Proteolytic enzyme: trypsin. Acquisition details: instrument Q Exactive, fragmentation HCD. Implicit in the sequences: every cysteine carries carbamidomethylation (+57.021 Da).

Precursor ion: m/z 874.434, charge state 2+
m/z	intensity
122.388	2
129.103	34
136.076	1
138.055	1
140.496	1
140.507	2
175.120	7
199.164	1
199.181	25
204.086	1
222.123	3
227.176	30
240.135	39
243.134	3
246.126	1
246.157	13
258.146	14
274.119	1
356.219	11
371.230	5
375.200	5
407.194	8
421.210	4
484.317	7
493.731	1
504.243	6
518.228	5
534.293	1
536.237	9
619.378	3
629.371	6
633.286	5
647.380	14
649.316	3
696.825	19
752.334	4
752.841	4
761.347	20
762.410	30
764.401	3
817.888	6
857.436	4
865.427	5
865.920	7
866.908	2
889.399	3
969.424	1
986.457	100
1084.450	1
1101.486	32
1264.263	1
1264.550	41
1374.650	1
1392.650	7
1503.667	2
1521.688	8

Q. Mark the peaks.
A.
mz,ion
175.120,y1 +R
246.157,y2 +A
375.200,y3 +E
504.243,y4 +E
633.286,y5 +E
761.347,y6 +Q
889.399,y7 +Q
986.457,y8 +P
493.731,y8 2+
1101.486,y9 +D
1264.550,y10 +Y
1392.650,y11 +K
696.825,y11 2+
1521.688,y12 +E
817.888,y13 2+ +L
227.176,b2 +IL
356.219,b3 +E
484.317,b4 +K
647.380,b5 +Y
762.410,b6 +D
969.424,y8-NH3
1084.450,y9-NH3
1503.667,y12-H2O
752.841,y12-NH3 2+
629.371,b5-H2O
199.181,a2
865.427,p-H2O 2+
865.920,p-NH3 2+
240.135,internal EK-H2O
243.134,internal LE
258.146,internal EK
371.230,internal LEK
407.194,internal KYD
421.210,internal EKY
534.293,internal LEKY
536.237,internal EKYD
136.076,Y immonium

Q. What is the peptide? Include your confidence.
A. ILEKYDPQQEEEAR, probability 99%

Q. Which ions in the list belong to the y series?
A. y1, y2, y3, y4, y5, y6, y7, y8, y9, y10, y11, y12 and y13.

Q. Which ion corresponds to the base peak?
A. It is y8 at m/z 986.457: the last 8 residues (PQQEEEAR), charge 1+.

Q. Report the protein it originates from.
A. Myophilin-like protein (NEMVEDRAFT_v1g203298, A7RWR1), residues 18 to 31.